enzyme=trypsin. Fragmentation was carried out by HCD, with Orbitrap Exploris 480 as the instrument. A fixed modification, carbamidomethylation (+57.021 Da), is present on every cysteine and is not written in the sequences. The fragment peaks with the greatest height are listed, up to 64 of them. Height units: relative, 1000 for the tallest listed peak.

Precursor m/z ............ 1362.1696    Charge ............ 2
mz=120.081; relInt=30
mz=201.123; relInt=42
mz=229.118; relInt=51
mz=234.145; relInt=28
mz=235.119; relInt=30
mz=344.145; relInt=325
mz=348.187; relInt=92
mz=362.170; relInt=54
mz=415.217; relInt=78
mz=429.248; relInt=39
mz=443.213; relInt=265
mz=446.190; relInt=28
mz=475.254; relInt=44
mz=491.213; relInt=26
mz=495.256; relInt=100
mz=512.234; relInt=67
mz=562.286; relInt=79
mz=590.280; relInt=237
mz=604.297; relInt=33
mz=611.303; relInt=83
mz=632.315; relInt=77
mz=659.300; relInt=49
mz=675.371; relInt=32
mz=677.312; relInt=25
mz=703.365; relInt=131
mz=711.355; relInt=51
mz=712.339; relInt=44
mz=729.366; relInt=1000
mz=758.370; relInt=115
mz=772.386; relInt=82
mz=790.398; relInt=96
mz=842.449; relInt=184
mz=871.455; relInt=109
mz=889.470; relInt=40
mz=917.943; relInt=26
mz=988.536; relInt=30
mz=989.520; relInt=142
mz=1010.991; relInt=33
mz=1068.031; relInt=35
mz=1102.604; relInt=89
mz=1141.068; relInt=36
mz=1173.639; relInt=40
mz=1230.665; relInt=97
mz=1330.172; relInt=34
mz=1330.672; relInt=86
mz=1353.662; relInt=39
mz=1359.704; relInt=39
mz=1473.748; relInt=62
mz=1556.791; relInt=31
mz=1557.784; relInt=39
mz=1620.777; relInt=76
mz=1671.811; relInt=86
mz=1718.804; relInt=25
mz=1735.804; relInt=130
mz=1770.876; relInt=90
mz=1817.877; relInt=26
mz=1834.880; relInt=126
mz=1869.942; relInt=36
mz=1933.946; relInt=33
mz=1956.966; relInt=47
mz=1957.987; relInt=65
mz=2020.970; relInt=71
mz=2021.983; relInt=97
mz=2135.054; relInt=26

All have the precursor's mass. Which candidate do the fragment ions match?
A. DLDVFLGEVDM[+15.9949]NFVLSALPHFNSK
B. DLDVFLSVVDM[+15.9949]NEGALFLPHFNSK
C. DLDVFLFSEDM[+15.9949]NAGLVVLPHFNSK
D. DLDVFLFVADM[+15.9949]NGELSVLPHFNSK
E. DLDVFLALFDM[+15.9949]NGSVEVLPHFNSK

The answer is B.

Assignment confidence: 99%
Explained peaks:
m/z 120.08: imm(F)
m/z 201.12: a2
m/z 229.12: b2
m/z 234.15: y2
m/z 235.12: int. PH
m/z 344.15: b3
m/z 348.19: y3
m/z 362.17: int. DVF
m/z 415.22: a4
m/z 443.21: b4
m/z 475.25: int. LDVF
m/z 495.26: y4
m/z 562.29: a5
m/z 590.28: b5
m/z 632.32: y5
m/z 675.37: a6
m/z 703.37: b6
m/z 711.36: y6-18
m/z 712.34: y6-17
m/z 729.37: y6
m/z 772.39: b7-18
m/z 790.40: b7
m/z 842.45: y7
m/z 871.46: b8-18
m/z 889.47: b8
m/z 917.94: y16^2
m/z 988.54: b9
m/z 989.52: y8
m/z 1010.99: y18^2
m/z 1102.60: y9
m/z 1141.07: y20^2
m/z 1173.64: y10
m/z 1230.67: y11
m/z 1330.17: p-64^2
m/z 1330.67: p-64^2 13C
m/z 1353.66: p-17^2
m/z 1359.70: y12
m/z 1473.75: y13
m/z 1556.79: y14-64
m/z 1557.78: y14-64 13C
m/z 1620.78: y14
m/z 1671.81: y15-64
m/z 1735.80: y15
m/z 1770.88: y16-64
m/z 1834.88: y16
m/z 1869.94: y17-64
m/z 1933.95: y17
m/z 2020.97: y18
m/z 2021.98: y18 13C